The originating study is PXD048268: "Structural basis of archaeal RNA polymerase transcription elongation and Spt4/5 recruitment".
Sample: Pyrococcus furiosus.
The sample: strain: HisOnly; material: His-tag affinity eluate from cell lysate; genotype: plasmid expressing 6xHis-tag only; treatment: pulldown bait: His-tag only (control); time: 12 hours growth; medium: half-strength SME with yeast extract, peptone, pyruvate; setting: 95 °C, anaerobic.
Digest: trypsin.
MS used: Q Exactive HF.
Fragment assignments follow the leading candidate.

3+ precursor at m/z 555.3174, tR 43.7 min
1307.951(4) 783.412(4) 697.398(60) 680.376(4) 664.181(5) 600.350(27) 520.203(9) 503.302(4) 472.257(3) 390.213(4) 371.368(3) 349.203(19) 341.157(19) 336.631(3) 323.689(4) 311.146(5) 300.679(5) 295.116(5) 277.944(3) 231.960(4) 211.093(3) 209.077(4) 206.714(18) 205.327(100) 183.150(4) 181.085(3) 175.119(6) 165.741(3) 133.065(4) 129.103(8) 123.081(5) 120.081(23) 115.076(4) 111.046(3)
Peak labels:
ion	m/z
y1	175.119
y3	390.213
y4	503.302
y5	600.350
y5++	300.679
y6	697.398
y6++	349.203
b6	783.412
y6-NH3	680.376
imm(F)	120.081
Possible identities:
* FVKFFNIAPPITNR (90%)
Modifications: none; Theoretical neutral mass: 1662.9246 Da; Bond coverage: 6 of 13; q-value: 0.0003; Protein: DUF655 domain-containing protein (PFDSM3638_09365, A0A5C0XXH2)